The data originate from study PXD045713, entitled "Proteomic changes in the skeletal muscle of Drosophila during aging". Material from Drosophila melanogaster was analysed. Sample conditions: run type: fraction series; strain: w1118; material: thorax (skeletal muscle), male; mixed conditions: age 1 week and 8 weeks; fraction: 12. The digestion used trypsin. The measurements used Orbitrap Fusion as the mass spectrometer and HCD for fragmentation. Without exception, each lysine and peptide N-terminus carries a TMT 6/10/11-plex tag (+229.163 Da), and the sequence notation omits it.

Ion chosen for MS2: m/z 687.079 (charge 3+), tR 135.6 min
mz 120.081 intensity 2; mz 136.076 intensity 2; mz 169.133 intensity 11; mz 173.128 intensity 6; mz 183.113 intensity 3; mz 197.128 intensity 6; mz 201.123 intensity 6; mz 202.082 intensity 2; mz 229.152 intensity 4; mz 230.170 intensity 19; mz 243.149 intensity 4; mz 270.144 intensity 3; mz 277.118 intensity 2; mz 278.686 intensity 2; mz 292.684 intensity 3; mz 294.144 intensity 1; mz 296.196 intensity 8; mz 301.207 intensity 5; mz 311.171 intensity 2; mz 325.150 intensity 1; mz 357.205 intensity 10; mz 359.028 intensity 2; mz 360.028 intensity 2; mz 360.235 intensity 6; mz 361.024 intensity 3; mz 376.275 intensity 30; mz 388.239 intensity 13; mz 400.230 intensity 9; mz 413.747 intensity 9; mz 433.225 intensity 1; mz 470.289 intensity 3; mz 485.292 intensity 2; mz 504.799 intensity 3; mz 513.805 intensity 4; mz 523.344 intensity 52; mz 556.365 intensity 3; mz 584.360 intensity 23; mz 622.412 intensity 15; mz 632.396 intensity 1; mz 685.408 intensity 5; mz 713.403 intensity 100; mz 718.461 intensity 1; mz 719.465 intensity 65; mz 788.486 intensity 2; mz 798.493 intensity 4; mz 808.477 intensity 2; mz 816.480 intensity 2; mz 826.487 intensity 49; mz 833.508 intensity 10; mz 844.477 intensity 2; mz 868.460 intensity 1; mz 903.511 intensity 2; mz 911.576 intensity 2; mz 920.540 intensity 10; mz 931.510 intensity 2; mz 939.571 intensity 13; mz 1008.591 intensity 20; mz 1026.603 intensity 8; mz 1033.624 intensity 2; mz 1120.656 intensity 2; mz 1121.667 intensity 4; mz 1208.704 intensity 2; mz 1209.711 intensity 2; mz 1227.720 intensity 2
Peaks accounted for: 376.275 y1 | 523.344 y2 | 622.412 y3 | 719.465 y4 | 360.235 y4(2+) | 833.508 y5 | 920.540 y6 | 1033.624 y7 | 1120.656 y8 | 301.207 b1 | 388.239 b2 | 485.292 b3 | 584.360 b4 | 713.403 b5 | 826.487 b6 | 939.571 b7 | 1026.603 b8 | 816.480 y5-NH3 | 903.511 y6-NH3 | 808.477 b6-H2O | 1008.591 b8-H2O | 1121.667 b9-H2O | 1208.704 b10-H2O | 556.365 a4 | 685.408 a5 | 798.493 a6 | 911.576 a7 | 169.133 internal PV-CO | 173.128 internal LS-CO | 183.113 internal LS-H2O | 197.128 internal PV | 201.123 internal LS | 202.082 internal SN | 311.171 internal NPV | 120.081 imm(F) | 230.170 intact tag | 1209.711 b10-H2O iso1
Peptide matches:
1. ASPVELLSLSNPVFK, near certain
Mods: only the fixed ones
Molecular formula: C90[13C]8H161N19[15N]2O26
Intensity explained: 85%
Bond coverage: 14 of 14
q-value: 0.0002
Neutral mass: 2058.215 Da
Residues the ladder does not order: none